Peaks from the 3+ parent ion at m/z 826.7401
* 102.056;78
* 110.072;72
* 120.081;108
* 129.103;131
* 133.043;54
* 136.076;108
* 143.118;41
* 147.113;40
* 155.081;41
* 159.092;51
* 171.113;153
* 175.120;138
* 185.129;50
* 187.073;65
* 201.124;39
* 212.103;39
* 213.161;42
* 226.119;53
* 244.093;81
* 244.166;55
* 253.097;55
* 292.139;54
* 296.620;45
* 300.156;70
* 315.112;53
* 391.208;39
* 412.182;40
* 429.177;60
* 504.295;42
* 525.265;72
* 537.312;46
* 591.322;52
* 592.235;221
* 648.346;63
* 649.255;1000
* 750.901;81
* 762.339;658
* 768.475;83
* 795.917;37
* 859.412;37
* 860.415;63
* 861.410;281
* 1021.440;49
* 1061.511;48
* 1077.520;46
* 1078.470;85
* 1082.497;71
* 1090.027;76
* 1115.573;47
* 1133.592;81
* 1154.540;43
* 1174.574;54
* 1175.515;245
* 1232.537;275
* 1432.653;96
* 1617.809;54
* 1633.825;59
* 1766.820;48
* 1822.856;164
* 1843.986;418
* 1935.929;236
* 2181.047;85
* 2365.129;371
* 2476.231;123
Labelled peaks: y5 at 649.255, y6 at 762.339, y23 at 2365.129, y7 at 861.410, y11 at 1232.537, y10 at 1175.515, y18 at 1935.929, y4 at 592.235, y17 at 1822.856, b2 at 171.113, y1 at 175.120, y13 at 1432.653, y9 at 1078.470, internal-GEG at 244.093, b12 at 1133.592, E immonium at 102.056, y21^2 at 1090.027, b6-H2O at 525.265, H immonium at 110.072, b3 at 300.156, internal-GE at 187.073, internal-GPH at 292.139, C(cam) immonium at 133.043, b17 at 1617.809, internal-PGC(cam) at 315.112, internal-PHVSIG at 591.322, y8 at 1021.440, y4^2 at 296.620, internal-VI at 213.161, a2 at 143.118, internal-GP at 155.081, internal-GPHV at 391.208, internal-SI at 201.124, internal-GPG at 212.103
Rank 1: IGEGSVIGPHVSIGPGC(cam)VIGPC(cam)C(cam)R (0.99)
Modifications: carbamidomethylation on C17, carbamidomethylation on C22 and carbamidomethylation on C23 | Formula: C104H172N32O32S3 | Calculated monoisotopic mass: 2477.1978 Da | Mass error: +0.3 ppm | Cleavages seen: 16 of 23 | Organism: Trypanosoma brucei | Order taken from the database: G4-V6, G8-V11, P21-C23

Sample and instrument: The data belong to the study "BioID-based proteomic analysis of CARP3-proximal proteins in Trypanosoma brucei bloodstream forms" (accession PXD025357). Sample from Trypanosoma brucei. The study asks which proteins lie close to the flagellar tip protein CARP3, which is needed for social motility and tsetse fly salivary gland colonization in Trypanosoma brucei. Experimental condition: material: cells; time: bloodstream form. Proteins were subjected to digestion with trypsin. The instrument was Q Exactive. These are deconvoluted peaks, so an ion of higher charge, the precursor included, can appear at its 1+ m/z.